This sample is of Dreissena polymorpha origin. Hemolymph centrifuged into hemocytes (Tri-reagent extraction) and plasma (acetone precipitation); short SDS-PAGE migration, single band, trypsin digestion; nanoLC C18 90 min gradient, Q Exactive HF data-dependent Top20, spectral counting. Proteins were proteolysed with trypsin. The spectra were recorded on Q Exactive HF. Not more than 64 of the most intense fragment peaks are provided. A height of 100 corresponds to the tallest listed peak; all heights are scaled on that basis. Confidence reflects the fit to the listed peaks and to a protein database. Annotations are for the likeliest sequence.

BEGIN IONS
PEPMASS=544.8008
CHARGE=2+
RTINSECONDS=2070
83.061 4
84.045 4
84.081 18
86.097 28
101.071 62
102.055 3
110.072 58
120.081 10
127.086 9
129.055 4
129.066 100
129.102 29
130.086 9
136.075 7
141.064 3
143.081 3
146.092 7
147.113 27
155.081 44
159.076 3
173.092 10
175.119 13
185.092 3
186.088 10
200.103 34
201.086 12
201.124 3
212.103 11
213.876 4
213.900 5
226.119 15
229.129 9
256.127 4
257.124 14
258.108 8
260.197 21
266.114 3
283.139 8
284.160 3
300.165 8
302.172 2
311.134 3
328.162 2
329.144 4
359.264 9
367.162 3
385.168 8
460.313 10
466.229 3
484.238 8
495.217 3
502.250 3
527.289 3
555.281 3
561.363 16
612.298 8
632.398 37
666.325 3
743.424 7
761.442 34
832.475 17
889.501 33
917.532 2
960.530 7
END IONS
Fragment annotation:
m/z 147.11: y1 +K
m/z 260.20: y2 +L
m/z 359.26: y3 +V
m/z 460.31: y4 +T
m/z 561.36: y5 +T
m/z 632.40: y6 +A
m/z 761.44: y7 +E
m/z 832.48: y8 +A
m/z 889.50: y9 +G
m/z 960.53: y10 +A
m/z 129.07: b2 +GA
m/z 200.10: b3 +A
m/z 257.12: b4 +G
m/z 328.16: b5 +A
m/z 129.10: y1-H2O
m/z 130.09: y1-NH3
m/z 743.42: y7-H2O
m/z 101.07: a2
m/z 229.13: a4
m/z 300.17: a5
m/z 143.08: int AA
m/z 155.08: int AT-H2O
m/z 173.09: int AT
m/z 201.09: int AE
m/z 201.12: int TV
m/z 258.11: int GAE
m/z 284.16: int TTV-H2O
m/z 302.17: int TTV
m/z 329.14: int AGAE
m/z 84.05: imm(E-H2O)
m/z 84.08: imm(K-NH3)
m/z 86.10: imm(L/I)
m/z 102.06: imm(E)
Putative peptide: GAAGAEATTVLK
Certainty: confident, 99%
Share of listed intensity explained: 73%
Backbone bonds with an ion: 10 of 11
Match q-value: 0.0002
Stretches of unproven order: G1-A2